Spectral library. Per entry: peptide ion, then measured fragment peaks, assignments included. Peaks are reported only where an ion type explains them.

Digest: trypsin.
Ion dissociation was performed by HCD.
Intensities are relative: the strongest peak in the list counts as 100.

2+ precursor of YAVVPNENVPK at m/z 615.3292
mz: 129.103 height: 32 id: y(1)-H2O
mz: 130.087 height: 9 id: y(1)-NH3
mz: 136.076 height: 77 id: Y immonium
mz: 143.119 height: 6 id: int. AV-CO
mz: 147.114 height: 20 id: y(1)
mz: 171.113 height: 8 id: int. AV
mz: 207.114 height: 45 id: a(2)
mz: 212.104 height: 9 id: int. PN
mz: 226.157 height: 5 id: y(2)-H2O
mz: 235.109 height: 100 id: b(2)
mz: 244.166 height: 22 id: y(2)
mz: 334.177 height: 40 id: b(3)
mz: 341.146 height: 11 id: int. PNE
mz: 399.214 height: 17 id: y(7)^2
mz: 455.189 height: 24 id: int. PNEN
mz: 554.258 height: 38 id: int. PNENV
mz: 586.326 height: 4 id: y(5)
mz: 700.368 height: 4 id: y(6)
mz: 780.397 height: 5 id: y(7)-NH3
mz: 797.420 height: 57 id: y(7)
mz: 896.495 height: 12 id: y(8)
mz: 995.561 height: 5 id: y(9)
Assignment confidence: firm

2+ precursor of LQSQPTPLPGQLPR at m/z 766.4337
mz: 175.120 height: 26 id: y(1)
mz: 214.156 height: 5 id: a(2)
mz: 225.124 height: 12 id: b(2)-NH3
mz: 242.151 height: 46 id: b(2)
mz: 272.173 height: 7 id: y(2)
mz: 311.173 height: 8 id: b(3)-H2O
mz: 329.184 height: 10 id: b(3)
mz: 667.391 height: 35 id: y(6)
mz: 877.530 height: 40 id: y(8)
mz: 978.588 height: 7 id: y(9)
mz: 1075.632 height: 100 id: y(10)
mz: 1290.722 height: 20 id: y(12)
Assignment confidence: firm